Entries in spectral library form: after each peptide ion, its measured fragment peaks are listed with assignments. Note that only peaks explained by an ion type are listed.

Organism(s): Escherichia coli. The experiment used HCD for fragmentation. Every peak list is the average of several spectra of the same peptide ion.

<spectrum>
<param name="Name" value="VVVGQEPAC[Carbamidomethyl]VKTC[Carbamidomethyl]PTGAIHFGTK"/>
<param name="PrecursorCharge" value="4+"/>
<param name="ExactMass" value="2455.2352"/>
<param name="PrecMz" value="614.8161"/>
<mz>171.150 199.145 212.104 230.115 248.161 285.158 298.213 305.184 315.132 414.199 452.253 514.782 577.307 589.312 773.436 830.459 931.506 1010.543 1028.558</mz>
<intensity>100.0 53.2 2.0 3.5 2.2 15.7 2.7 7.9 9.9 7.8 13.7 15.2 8.7 15.0 3.4 15.0 9.4 4.0 44.6</intensity>
<ann>"a(2)" "b(2)" "int TGA-H2O" "int TGA" "y(2)" "int VGQ" "b(3)" "y(3)" "int GQE" "int VGQE" "y(4)" "y(10)++" "int PTGAIH" "y(5)" "y(7)" "y(8)" "y(9)" "y(10)-H2O" "y(10)"</ann>
</spectrum>
Reliability: confident, 99%

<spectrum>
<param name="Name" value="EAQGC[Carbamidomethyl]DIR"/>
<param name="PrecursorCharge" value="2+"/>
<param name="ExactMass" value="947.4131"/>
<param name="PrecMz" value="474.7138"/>
<mz>101.072 102.056 112.087 158.093 173.093 175.119 183.077 201.088 257.125 271.177 288.203 311.135 365.669 403.231 563.262 620.283 731.314 748.342</mz>
<intensity>23.1 9.0 6.1 12.4 7.5 92.7 11.5 4.8 2.6 6.2 100.0 6.9 3.8 5.3 4.0 23.6 7.3 5.4</intensity>
<ann>"immonium Q" "a(1)" "immonium R-NH3" "y(1)-NH3" "a(2)" "y(1)" "b(2)-H2O" "b(2)" "int AQG" "y(2)-NH3" "y(2)" "b(3)-H2O" "y(6)-H2O++" "y(3)" "y(4)" "y(5)" "y(6)-NH3" "y(6)"</ann>
</spectrum>
Reliability: confident, 99%

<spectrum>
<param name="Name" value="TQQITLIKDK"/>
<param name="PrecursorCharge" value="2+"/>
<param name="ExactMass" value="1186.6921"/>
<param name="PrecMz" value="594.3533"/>
<mz>84.045 84.081 86.097 101.071 129.102 130.086 147.113 202.118 212.103 213.087 230.113 244.129 262.139 325.187 341.146 343.198 358.172 372.224 390.233 456.276 470.794 503.317 534.823 535.320 585.352 616.404 717.449 830.532 940.582 941.565 958.591</mz>
<intensity>24.7 31.1 95.9 38.5 58.4 13.7 26.7 10.3 13.6 6.7 100.0 7.2 29.4 10.1 7.4 5.4 34.5 6.8 35.2 5.2 11.0 17.3 12.9 15.1 6.5 11.5 52.3 34.7 7.9 26.4 53.2</intensity>
<ann>"immonium Q-NH3" "immonium K-NH3" "immonium L/I" "immonium Q" "y(1)-H2O" "y(1)-NH3" "y(1)" "a(2)" "b(2)-H2O" "b(2)-NH3" "b(2)" "y(2)-H2O" "y(2)" "int QIT-H2O" "b(3)-NH3" "int QIT" "b(3)" "y(3)-H2O" "y(3)" "int QITL" "y(8)-H2O++" "y(4)" "y(9)-H2O++" "y(9)-NH3++" "prec-H2O++" "y(5)" "y(6)" "y(7)" "y(8)-H2O" "y(8)-NH3" "y(8)"</ann>
</spectrum>
Reliability: confident, 99%